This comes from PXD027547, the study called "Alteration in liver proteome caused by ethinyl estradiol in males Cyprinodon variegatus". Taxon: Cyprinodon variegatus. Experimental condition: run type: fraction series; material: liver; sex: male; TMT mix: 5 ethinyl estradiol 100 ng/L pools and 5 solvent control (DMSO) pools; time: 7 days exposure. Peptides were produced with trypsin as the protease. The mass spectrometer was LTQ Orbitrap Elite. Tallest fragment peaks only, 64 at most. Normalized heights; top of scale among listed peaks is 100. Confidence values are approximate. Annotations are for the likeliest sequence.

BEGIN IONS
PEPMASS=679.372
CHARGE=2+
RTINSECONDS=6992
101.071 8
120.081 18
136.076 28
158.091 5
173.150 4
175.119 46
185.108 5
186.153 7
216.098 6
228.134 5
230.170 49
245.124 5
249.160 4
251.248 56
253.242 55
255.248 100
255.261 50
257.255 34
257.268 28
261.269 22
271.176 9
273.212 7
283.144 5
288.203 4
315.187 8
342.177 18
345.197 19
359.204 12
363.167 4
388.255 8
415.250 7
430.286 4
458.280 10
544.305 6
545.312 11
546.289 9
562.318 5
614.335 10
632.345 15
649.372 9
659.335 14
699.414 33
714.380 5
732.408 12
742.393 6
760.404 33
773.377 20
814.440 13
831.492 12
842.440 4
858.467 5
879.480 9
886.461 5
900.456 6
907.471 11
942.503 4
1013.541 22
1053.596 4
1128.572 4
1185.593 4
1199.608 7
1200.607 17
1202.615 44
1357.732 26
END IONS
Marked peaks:
| m/z | ion |
|---|---|
| 175.119 | y1 |
| 288.203 | y2 |
| 900.456 | y7 |
| 1013.541 | y8 |
| 345.197 | b1 |
| 458.280 | b2 |
| 545.312 | b3 |
| 632.345 | b4 |
| 760.404 | b5 |
| 907.471 | b6 |
| 158.091 | y1-NH3 |
| 271.176 | y2-NH3 |
| 614.335 | b4-H2O |
| 742.393 | b5-H2O |
| 430.286 | a2 |
| 732.408 | a5 |
| 879.480 | a6 |
| 1357.732 | precursor |
| 363.167 | internal-SQF |
| 101.071 | imm. Q |
| 120.081 | imm. F |
| 136.076 | imm. Y |
| 230.170 | cleaved tag |
Likeliest peptide: (tmt)-DLSSQFYLR - 99%
Modified residues: a TMT 6/10/11-plex tag on the N-terminus | Neutral mass: 1356.729 Da